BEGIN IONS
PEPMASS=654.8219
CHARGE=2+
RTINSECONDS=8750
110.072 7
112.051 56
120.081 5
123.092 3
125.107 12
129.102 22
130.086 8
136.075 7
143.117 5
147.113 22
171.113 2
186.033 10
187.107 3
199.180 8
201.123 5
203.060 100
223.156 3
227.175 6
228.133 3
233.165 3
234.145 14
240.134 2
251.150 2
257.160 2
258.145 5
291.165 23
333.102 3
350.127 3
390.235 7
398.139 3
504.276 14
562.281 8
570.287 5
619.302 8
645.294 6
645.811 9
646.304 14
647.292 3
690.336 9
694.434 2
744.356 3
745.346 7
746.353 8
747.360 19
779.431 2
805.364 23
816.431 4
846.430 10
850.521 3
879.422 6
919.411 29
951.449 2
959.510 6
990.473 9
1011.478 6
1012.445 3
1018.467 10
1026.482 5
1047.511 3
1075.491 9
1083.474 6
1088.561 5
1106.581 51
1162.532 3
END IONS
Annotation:
147.11  y1
234.15  y2
291.17  y3
390.24  y4
504.28  y5
747.36  y8
846.43  y9
959.51  y10
1106.58  y11
619.30  b5
690.34  b6
805.36  b7
919.41  b8
1018.47  b9
1075.49  b10
1162.53  b11
129.10  y1-H2O
130.09  y1-NH3
1088.56  y11-H2O
990.47  a9
645.81  precursor-H2O^2+
646.30  precursor-NH3^2+
228.13  internal-VGA
120.08  imm. F
Candidate sequences:
1. (ac)-C(cam)FIVGADNVGSK, 90%
Mods: acetylation on the N-terminus and carbamidomethylation on C1
Elemental formula: C56H89N15O19S
Theoretical neutral mass: 1307.6180 Da
Mass error: +8.6 ppm
Observed mass: 1307.629 Da

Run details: Sample from Homo sapiens. Recorded for this sample: strain: HCT116; material: cells; medium: SILAC RPMI 1640 with dialysed fetal bovine serum; method: triple SILAC, Q Exactive DDA Top12 proteome. Proteins were digested with trypsin. The fragmentation method was HCD.